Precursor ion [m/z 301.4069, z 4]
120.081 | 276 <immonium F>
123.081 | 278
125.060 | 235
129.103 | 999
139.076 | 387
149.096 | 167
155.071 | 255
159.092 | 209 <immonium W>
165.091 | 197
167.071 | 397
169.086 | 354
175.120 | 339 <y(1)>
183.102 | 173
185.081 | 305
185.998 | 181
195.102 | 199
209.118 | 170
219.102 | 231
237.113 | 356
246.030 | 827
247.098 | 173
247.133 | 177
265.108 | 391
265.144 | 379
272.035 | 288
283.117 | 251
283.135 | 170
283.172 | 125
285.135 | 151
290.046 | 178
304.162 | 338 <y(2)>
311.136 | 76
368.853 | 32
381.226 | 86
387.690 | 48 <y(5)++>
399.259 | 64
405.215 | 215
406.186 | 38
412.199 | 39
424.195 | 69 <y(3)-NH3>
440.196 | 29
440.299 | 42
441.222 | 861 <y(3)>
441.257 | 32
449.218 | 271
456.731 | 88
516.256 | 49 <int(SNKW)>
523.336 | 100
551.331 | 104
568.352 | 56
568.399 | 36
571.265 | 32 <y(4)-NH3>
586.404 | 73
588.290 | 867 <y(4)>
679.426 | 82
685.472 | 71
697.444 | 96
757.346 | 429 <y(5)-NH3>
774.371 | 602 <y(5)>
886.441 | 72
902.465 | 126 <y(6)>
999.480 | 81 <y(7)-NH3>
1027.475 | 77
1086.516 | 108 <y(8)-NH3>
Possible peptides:
1. VSNKWFHER (prob. 0.99)
Mods: none | Formula: C55H79N17O14 | Calculated mass: 1201.5992 Da | Mass error: -0.6 ppm | Explained intensity: 31% | Bonds covered: 6 of 8 | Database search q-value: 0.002 | From protein: Prolyl 4-hydroxylase subunit alpha-2 (P4HA2, O15460) | Species: Homo sapiens | Order taken from the database: V1-N3

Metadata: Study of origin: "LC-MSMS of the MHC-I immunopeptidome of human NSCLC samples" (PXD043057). The sample material stems from Homo sapiens. Sample conditions: material: lung tumor tissue; clinical group: non-small cell lung carcinoma; extract: MHC class I immunoprecipitation (W6/32), eluted peptides. Prep note: protease digestion skipped. The measurements were made on orbitrap.